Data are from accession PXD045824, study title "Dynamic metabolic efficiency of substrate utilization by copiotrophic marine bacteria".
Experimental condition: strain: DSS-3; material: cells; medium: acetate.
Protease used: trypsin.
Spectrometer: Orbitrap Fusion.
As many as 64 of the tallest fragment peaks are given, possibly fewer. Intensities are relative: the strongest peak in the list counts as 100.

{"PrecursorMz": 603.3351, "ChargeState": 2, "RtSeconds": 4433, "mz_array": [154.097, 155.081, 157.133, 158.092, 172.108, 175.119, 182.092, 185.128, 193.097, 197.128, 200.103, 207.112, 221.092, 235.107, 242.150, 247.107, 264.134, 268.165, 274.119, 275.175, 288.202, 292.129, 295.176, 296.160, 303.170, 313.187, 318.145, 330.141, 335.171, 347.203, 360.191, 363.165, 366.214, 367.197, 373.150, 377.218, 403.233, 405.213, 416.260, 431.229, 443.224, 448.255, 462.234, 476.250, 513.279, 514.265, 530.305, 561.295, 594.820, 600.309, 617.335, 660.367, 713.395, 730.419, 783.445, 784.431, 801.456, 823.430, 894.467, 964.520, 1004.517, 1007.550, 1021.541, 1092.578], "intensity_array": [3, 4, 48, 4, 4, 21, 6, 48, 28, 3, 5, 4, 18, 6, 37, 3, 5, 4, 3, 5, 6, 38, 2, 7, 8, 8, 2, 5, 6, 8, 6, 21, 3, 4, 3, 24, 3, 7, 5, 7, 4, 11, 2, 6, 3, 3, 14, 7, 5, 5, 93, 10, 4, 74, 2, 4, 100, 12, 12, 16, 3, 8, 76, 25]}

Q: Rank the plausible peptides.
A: LAGYAISNQLR
Certainty: confident

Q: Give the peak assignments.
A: [(157.133, "a2"), (158.092, "y1-NH3"), (175.119, "y1"), (185.128, "b2"), (193.097, "int. GY-CO"), (207.112, "int. YA-CO"), (221.092, "int. GY"), (235.107, "int. YA"), (242.150, "b3"), (288.202, "y2"), (292.129, "int. AGY"), (330.141, "int. SNQ"), (363.165, "int. AGYA"), (377.218, "a4"), (405.213, "b4"), (416.260, "y3"), (443.224, "int. ISNQ"), (448.255, "a5"), (476.250, "b5"), (513.279, "y4-NH3"), (530.305, "y4"), (594.820, "prec-NH3²⁺"), (600.309, "y5-NH3"), (617.335, "y5"), (713.395, "y6-NH3"), (730.419, "y6"), (783.445, "y7-H2O"), (784.431, "y7-NH3"), (801.456, "y7"), (964.520, "y8"), (1004.517, "y9-NH3"), (1021.541, "y9"), (1092.578, "y10")]

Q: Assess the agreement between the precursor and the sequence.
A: Against the calculated m/z of 603.3355, the error is -0.6 ppm.

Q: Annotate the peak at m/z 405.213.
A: The m/z 405.213 peak is b4, meaning the first 4 residues (LAGY), charge 1+.

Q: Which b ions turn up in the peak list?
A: b2, b3, b4 and b5.